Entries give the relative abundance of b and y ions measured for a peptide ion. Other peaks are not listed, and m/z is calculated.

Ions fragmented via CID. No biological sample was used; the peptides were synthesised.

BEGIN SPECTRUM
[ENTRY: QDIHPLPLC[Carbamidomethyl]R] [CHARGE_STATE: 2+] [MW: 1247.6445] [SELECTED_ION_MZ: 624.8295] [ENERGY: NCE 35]
• 175.12 1 "y1"
• 244.09 22 "b2"
• 296.15 7 "b5(2+)"
• 335.15 5 "y2"
• 357.18 30 "b3"
• 378.22 23 "y6(2+)"
• 401.22 4 "b7(2+)"
• 446.74 112 "y7(2+)"
• 448.23 43 "y3"
• 494.24 226 "b4"
• 503.29 376 "y8(2+)"
• 537.77 8 "b9(2+)"
• 545.29 197 "y4"
• 560.80 18 "y9(2+)"
• 591.29 17 "b5"
• 658.37 39 "y5"
• 704.37 53 "b6"
• 755.42 999 "y6"
• 801.43 2 "b7"
• 892.48 137 "y7"
• 914.51 2 "b8"
• 1005.57 31 "y8"
• 1074.54 26 "b9"
• 1120.59 19 "y9"
END SPECTRUM

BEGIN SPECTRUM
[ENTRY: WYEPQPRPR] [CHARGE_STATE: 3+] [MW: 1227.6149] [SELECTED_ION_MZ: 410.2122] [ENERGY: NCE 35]
• 175.12 25 "y1"
• 263.17 53 "y4(2+)"
• 272.17 15 "y2"
• 327.20 29 "y5(2+)"
• 350.15 111 "b2"
• 375.72 999 "y6(2+)"
• 428.27 20 "y3"
• 440.24 506 "y7(2+)"
• 479.19 46 "b3"
• 479.23 46 "b7(2+)"
• 521.78 742 "y8(2+)"
• 525.33 22 "y4"
• 576.25 74 "b4"
• 653.38 6 "y5"
• 704.30 7 "b5"
• 750.44 1 "y6"
END SPECTRUM

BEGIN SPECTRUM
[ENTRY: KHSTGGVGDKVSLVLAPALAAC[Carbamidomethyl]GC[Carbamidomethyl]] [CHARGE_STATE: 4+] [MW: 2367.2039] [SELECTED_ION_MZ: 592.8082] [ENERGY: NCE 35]
• 171.09 3 "b5(3+)"
• 179.05 91 "y1"
• 190.10 5 "b6(3+)"
• 223.12 5 "b7(3+)"
• 236.07 125 "y2"
• 242.13 15 "b8(3+)"
• 256.13 2 "b5(2+)"
• 266.16 8 "b2"
• 280.47 9 "b9(3+)"
• 323.17 5 "b10(3+)"
• 334.18 7 "b7(2+)"
• 353.19 44 "b3"
• 356.19 9 "b11(3+)"
• 385.20 10 "b12(3+)"
• 396.10 205 "y3"
• 420.20 14 "b9(2+)"
• 454.24 15 "b4"
• 455.92 43 "b14(3+)"
• 467.14 190 "y4"
• 484.25 44 "b10(2+)"
• 493.62 291 "b15(3+)"
• 511.26 34 "b5"
• 517.29 854 "b16(3+)"
• 533.79 91 "b11(2+)"
• 538.17 269 "y5"
• 549.65 178 "b17(3+)"
• 568.28 14 "b6"
• 573.32 443 "b18(3+)"
• 577.30 72 "b12(2+)"
• 611.02 444 "b19(3+)"
• 651.26 77 "y6"
• 667.35 23 "b7"
• 683.38 125 "b14(2+)"
• 711.72 106 "b22(3+)"
• 722.30 34 "y7"
• 724.37 31 "b8"
• 730.73 159 "b23(3+)"
• 739.92 255 "b15(2+)"
• 747.38 37 "y23(3+)"
• 765.41 28 "y15(2+)"
• 775.44 999 "b16(2+)"
• 819.35 307 "y8"
• 822.93 27 "y16(2+)"
• 823.96 46 "b17(2+)"
• 839.40 20 "b9"
• 851.44 9 "y17(2+)"
• 859.48 351 "b18(2+)"
• 890.39 50 "y9"
• 916.03 112 "b19(2+)"
• 929.48 5 "y19(2+)"
• 967.50 6 "b10"
• 987.06 65 "b21(2+)"
• 1003.47 10 "y10"
• 1008.52 11 "y21(2+)"
• 1052.03 1 "y22(2+)"
• 1066.56 2 "b11"
• 1102.54 2 "y11"
• 1215.62 1 "y12"
END SPECTRUM

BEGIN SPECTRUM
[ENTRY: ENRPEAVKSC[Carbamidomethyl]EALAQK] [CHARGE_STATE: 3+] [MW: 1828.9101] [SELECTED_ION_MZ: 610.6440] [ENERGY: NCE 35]
• 173.61 7 "y3(2+)"
• 230.15 19 "y4(2+)"
• 244.09 50 "b2"
• 249.13 25 "b4(2+)"
• 275.17 91 "y2"
• 330.19 17 "y6(2+)"
• 346.21 145 "y3"
• 349.17 37 "b6(2+)"
• 400.19 102 "b3"
• 410.21 61 "y7(2+)"
• 453.72 96 "y8(2+)"
• 459.29 152 "y4"
• 497.25 213 "b4"
• 506.26 187 "b9(2+)"
• 517.77 328 "y9(2+)"
• 530.33 251 "y5"
• 586.28 200 "b10(2+)"
• 602.82 263 "y11(2+)"
• 626.29 210 "b5"
• 650.80 147 "b11(2+)"
• 659.37 199 "y6"
• 667.34 74 "y12(2+)"
• 686.32 151 "b12(2+)"
• 697.33 288 "b6"
• 715.87 195 "y13(2+)"
• 742.86 307 "b13(2+)"
• 778.38 675 "b14(2+)"
• 793.92 999 "y14(2+)"
• 796.39 787 "b7"
• 819.40 321 "y7"
• 842.41 426 "b15(2+)"
• 850.94 161 "y15(2+)"
• 906.43 771 "y8"
• 924.49 244 "b8"
• 1011.52 20 "b9"
• 1034.53 86 "y9"
• 1133.60 4 "y10"
• 1171.55 12 "b10"
• 1300.59 3 "b11"
• 1371.63 5 "b12"
• 1555.75 2 "b14"
END SPECTRUM

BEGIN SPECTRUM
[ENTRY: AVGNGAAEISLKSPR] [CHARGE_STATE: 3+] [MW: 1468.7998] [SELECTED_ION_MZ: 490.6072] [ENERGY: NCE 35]
• 171.11 55 "b2"
• 175.12 2 "y1"
• 180.11 1 "y3(2+)"
• 228.13 10 "b3"
• 244.15 2 "y4(2+)"
• 272.17 2 "y2"
• 300.70 3 "y5(2+)"
• 342.18 11 "b4"
• 344.21 7 "y6(2+)"
• 359.20 10 "y3"
• 399.20 6 "b5"
• 400.75 15 "y7(2+)"
• 465.27 10 "y8(2+)"
• 487.30 1 "y4"
• 500.79 49 "y9(2+)"
• 541.27 1 "b7"
• 556.31 3 "b12(2+)"
• 564.82 49 "y11(2+)"
• 600.38 1 "y5"
• 621.84 52 "y12(2+)"
• 650.35 999 "y13(2+)"
• 670.32 5 "b8"
• 687.41 4 "y6"
• 699.89 10 "y14(2+)"
• 783.40 1 "b9"
• 800.50 1 "y7"
• 870.43 1 "b10"
• 983.52 1 "b11"
• 1000.58 1 "y9"
END SPECTRUM

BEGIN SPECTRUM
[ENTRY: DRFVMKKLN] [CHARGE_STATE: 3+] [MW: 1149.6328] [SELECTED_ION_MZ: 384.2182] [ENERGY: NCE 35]
• 133.06 50 "y1"
• 136.57 5 "b2(2+)"
• 210.11 13 "b3(2+)"
• 246.14 410 "y2"
• 251.67 32 "y4(2+)"
• 259.64 6 "b4(2+)"
• 272.14 169 "b2"
• 325.16 52 "b5(2+)"
• 374.24 204 "y3"
• 389.21 22 "b6(2+)"
• 419.20 721 "b3"
• 440.26 57 "y7(2+)"
• 453.25 157 "b7(2+)"
• 502.33 684 "y4"
• 509.80 291 "b8(2+)"
• 518.27 999 "b4"
• 518.31 999 "y8(2+)"
• 633.38 290 "y5"
• 649.31 155 "b5"
• 732.44 7 "y6"
• 777.41 81 "b6"
• 879.51 1 "y7"
• 905.50 2 "b7"
END SPECTRUM